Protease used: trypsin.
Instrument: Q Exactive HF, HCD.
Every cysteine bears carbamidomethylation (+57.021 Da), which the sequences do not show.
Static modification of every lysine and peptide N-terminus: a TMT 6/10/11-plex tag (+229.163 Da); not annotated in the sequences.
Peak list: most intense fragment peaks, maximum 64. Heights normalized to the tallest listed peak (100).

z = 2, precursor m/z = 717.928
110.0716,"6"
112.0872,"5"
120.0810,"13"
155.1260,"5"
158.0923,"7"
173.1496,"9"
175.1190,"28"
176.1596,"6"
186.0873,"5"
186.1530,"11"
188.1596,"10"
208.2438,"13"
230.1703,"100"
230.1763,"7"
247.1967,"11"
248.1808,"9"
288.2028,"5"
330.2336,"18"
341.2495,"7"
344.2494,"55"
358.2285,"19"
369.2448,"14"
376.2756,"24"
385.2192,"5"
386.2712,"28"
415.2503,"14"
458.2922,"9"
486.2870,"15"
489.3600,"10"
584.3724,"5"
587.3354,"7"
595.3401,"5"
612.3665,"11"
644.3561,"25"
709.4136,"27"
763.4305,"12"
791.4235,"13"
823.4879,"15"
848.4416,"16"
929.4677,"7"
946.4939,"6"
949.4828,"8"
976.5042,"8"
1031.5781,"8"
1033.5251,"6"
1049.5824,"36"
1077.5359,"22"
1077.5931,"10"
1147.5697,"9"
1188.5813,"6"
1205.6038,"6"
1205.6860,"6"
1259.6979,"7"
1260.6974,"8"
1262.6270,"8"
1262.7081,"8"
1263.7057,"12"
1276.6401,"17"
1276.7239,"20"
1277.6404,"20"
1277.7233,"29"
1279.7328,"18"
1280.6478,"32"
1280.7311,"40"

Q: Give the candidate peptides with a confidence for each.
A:
1. RPEGYNLK, 0.95

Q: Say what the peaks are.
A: 112.09 = imm(R-NH3) | 230.17 = cleaved tag | 376.28 = y1 | 386.27 = b1 | 489.36 = y2 | 584.37 = a3 | 595.34 = b3-NH3 | 612.37 = b3 | 709.41 = p-NH3++ | 823.49 = y5 | 929.47 = b6-NH3 | 946.49 = b6 | 1031.58 = y7-H2O | 1049.58 = y7
Likely interfering peptide: QGATGFGQGNIR/2 at m/z 717.89, with 175.12 = y1 | 288.20 = y2 | 415.25 = b2 | 486.29 = b3 | 587.34 = b4 | 644.36 = b5 | 791.42 = b6 | 848.44 = b7 | 949.48 = y9 | 976.50 = b8 | 1033.53 = b9 | 1077.54 = y11 | 1147.57 = b10